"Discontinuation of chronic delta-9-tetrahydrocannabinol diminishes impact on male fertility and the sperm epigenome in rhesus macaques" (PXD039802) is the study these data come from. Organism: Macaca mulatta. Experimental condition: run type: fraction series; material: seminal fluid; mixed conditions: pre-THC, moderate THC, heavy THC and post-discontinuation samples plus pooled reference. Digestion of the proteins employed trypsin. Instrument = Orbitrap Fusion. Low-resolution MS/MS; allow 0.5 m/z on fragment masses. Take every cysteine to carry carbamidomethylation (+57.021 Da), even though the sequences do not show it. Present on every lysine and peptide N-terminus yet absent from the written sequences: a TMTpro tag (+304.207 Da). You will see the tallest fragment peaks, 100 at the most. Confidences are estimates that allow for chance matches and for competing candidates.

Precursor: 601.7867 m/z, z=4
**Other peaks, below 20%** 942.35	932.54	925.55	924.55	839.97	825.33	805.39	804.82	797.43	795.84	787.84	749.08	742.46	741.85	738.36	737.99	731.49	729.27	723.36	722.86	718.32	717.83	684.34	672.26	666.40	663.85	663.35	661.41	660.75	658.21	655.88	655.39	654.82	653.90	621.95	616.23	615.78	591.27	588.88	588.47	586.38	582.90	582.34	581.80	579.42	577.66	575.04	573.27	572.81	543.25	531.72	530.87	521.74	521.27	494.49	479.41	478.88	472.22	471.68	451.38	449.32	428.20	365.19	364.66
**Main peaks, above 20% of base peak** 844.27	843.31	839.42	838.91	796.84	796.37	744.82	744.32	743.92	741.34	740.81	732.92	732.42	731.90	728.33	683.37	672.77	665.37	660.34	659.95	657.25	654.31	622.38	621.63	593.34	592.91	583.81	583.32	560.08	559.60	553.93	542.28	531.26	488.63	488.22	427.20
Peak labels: 427.20 = y3+, 542.28 = y4+, 657.25 = y5+, 728.33 = y6+, 843.31 = y7+, 942.35 = y8+, 672.26 = y11++, 740.81 = y12++, 804.82 = y13++, 449.32 = b2+, 683.37 = b4+, 796.37 = b5+, 924.55 = b6+, 581.80 = b8++, 731.90 = b10++, 838.91 = b12++, 744.32 = b17+++, 825.33 = y7-H2O+, 795.84 = y13-H2O++, 665.37 = b4-H2O+, 722.86 = b10-H2O++, 621.95 = y10++ or b14+++, 663.35 = b9++ or y11-H2O++, 428.20 = y3+ 13C, 543.25 = y4+ 13C, 658.21 = y5+ 13C, 666.40 = b4-H2O+ 13C, 684.34 = b4+ 13C, 729.27 = y6+ 13C, 844.27 = y7+ 13C, 925.55 = b6+ 13C
Plausible peptides: {"GSFSIQHTYHVDAN[Deamidated]DHDR": "95%"}
Elemental formula: C97[13C]7H151N29[15N]2O35 | Calculated mass: 2403.1164 Da | Mass error: +0.5 ppm | Share of listed intensity explained: 36% | Bond coverage: 13 of 17 | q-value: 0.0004 | Measured neutral mass: 2403.118 Da